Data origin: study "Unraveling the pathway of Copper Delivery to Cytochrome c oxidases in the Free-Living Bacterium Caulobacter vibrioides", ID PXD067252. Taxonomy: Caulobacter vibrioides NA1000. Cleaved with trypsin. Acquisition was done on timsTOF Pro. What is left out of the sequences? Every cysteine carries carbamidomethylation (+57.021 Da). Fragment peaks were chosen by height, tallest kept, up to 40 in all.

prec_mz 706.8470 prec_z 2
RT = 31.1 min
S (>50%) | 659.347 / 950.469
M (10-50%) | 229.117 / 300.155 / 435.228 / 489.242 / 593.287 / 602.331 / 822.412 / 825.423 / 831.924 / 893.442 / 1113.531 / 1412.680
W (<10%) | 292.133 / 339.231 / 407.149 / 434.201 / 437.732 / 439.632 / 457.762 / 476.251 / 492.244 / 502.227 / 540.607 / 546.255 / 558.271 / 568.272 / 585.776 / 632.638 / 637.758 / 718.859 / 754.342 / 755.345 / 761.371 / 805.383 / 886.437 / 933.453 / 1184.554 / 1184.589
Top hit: LDAYGAYGLEQGR
Chance of being right: 0.99
Modifications: none | Molecular formula: C62H93N17O21 | Calculated monoisotopic mass: 1411.6732 Da | Matched intensity: 70% | Cleavages seen: 8 of 12 | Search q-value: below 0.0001 | Species: Caulobacter vibrioides
Explained peaks:
- b2, 229.117
- b3, 300.155
- y4, 489.242
- b5-H2O, 502.227
- y5, 602.331
- y6, 659.347
- b7, 754.342
- y7-NH3, 805.383
- y7, 822.412
- y8, 893.442
- y9-NH3, 933.453
- y9, 950.469
- y10, 1113.531
- y11, 1184.554
- parent, 1412.680